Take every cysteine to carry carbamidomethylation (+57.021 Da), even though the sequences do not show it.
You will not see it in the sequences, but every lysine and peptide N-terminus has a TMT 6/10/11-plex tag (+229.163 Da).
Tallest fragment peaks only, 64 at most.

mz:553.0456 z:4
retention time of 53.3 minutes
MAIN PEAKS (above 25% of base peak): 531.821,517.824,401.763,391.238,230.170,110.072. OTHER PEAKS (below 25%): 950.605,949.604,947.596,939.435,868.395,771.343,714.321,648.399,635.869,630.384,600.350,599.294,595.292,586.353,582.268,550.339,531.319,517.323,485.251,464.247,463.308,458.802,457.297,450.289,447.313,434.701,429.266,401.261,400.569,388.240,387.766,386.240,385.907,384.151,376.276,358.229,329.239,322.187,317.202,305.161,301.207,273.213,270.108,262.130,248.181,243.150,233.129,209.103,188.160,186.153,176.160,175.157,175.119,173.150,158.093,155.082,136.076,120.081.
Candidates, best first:
* AQKP[Oxidation]YHAAPGDNYFR | moderate, 70%
Measured neutral mass: 2208.153 Da
Explained peaks: 110.072 is imm(H) | 531.821 is b5++ | 230.170 is tag ion | 599.294 is y4 | 175.119 is y1 | 868.395 is y7 | 600.350 is b6++ | 400.569 is b6+++ | 450.289 is b4++ | 771.343 is y6 | 301.207 is b1 | 158.093 is y1-NH3 | 136.076 is imm(Y) | 429.266 is b2 | 434.701 is y7++ | 270.108 is internal PGD | 322.187 is y2 | 273.213 is a1 | 120.081 is imm(F) | 714.321 is y5 | 155.082 is internal PG | 305.161 is y2-NH3 | 209.103 is internal HA | 582.268 is y4-NH3 | 635.869 is b7++ | 939.435 is y8 | 384.151 is internal PGDN | 485.251 is y3

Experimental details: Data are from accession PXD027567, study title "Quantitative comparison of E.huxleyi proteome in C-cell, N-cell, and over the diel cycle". Derived from Emiliania huxleyi. Digestion was done with trypsin. MS instrument: Q Exactive HF | fragmentation: HCD.